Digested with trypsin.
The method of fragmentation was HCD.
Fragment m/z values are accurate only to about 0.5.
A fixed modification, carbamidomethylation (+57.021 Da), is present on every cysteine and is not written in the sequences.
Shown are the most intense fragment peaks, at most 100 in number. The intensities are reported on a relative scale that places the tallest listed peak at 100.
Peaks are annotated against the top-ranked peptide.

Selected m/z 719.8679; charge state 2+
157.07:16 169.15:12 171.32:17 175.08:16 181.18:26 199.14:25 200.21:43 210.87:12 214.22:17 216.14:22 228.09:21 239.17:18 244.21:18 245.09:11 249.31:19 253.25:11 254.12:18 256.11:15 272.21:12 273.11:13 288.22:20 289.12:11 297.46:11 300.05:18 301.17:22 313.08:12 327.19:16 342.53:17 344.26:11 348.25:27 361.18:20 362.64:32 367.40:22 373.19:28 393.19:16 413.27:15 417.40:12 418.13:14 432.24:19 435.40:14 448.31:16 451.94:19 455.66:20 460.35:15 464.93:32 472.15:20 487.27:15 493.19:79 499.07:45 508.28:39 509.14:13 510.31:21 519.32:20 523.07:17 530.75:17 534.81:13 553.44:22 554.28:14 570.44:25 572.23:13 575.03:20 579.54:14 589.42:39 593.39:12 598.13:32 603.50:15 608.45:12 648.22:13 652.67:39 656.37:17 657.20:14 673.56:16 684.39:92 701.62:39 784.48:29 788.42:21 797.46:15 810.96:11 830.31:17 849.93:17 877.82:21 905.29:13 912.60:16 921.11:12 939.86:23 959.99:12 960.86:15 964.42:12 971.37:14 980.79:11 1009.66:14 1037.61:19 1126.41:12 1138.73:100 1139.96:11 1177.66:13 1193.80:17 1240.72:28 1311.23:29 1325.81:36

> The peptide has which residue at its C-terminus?
R = arginine.

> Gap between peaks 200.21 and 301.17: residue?
The distance between the peaks is 100.96, which fits the residue mass of threonine (T), 101.05.

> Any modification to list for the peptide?
No, nothing to report.

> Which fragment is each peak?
{"y1": 175.08, "y6": 684.39, "y7": 797.46, "y8": 912.60, "y10": 1138.73, "b2": 200.21, "b3": 301.17, "b10": 1037.61, "y2-NH3": 272.21, "b5-NH3": 510.31, "a3": 273.11}

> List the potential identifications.
AQTPEDLPGQINR (prob. 99%)

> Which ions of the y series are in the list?
y1, y6, y7, y8 and y10.

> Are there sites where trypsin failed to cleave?
None.

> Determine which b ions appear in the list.
b2, b3 and b10.